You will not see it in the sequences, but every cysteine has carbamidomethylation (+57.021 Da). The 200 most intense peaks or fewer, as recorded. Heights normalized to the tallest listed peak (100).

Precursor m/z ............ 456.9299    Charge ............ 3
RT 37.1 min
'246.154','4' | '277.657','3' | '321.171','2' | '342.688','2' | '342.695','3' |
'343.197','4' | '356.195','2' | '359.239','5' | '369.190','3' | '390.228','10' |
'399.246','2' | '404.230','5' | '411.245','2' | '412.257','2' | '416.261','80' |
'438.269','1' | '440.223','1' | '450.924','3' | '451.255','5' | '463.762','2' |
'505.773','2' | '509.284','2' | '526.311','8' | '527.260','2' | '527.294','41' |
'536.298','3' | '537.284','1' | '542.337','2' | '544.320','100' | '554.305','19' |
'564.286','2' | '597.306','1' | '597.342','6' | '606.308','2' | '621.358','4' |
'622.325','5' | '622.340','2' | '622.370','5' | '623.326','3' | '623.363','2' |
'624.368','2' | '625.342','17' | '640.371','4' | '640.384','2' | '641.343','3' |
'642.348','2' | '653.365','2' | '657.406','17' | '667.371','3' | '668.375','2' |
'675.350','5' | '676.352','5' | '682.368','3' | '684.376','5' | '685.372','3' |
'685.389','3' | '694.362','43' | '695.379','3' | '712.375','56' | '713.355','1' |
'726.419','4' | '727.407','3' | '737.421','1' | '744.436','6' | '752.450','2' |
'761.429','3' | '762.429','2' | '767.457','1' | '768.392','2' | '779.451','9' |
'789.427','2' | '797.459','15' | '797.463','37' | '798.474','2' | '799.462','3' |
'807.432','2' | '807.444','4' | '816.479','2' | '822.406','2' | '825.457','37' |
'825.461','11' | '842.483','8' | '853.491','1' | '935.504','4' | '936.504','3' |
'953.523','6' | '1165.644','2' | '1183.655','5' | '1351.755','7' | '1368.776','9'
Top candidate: GKRPDASLQGLAR (99%)
Elemental formula: C57H101N21O18 | Calculated monoisotopic mass: 1367.7633 Da | Mass error: +3.3 ppm | Intensity explained: 75% | Bond coverage: 8 of 12 | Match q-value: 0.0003 | Neutral mass: 1367.768 Da | Stretches of unproven order: G1-K2, R3-D5, A12-R13
Peak assignments: 544.320: y5+, 416.261: y4+, 712.375: b7+, 694.362: b7-H2O+, 527.294: y5-NH3+, 797.463: y8-H2O+, 825.457: b8+, 554.305: b5+, 625.342: b6+, 657.406: y6+, 1368.776: prec+, 526.311: a5+, 953.523: b9+, 744.436: y7+, 684.376: a7+, 359.239: y3+, 1183.655: y11+, 404.230: b8-H2O++, 451.255: prec-NH3+++, 807.444: b8-H2O+, 726.419: y7-H2O+, 935.504: b9-H2O+, 246.154: y2+, 936.504: b9-H2O+ iso1, 727.407: y7-NH3+, 369.190: internal-RPD, 450.924: prec-H2O+++, 536.298: b5-H2O+, 277.657: b5++, 640.384: y6-NH3+, 505.773: b10++, 412.257: internal-LQGL, 1165.644: y11-H2O+, 440.223: internal-RPDA, 537.284: b5-NH3+

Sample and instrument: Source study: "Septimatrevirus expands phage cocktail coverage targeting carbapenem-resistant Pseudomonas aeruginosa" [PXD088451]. The sample was digested using trypsin. Instrument for these spectra: timsTOF HT.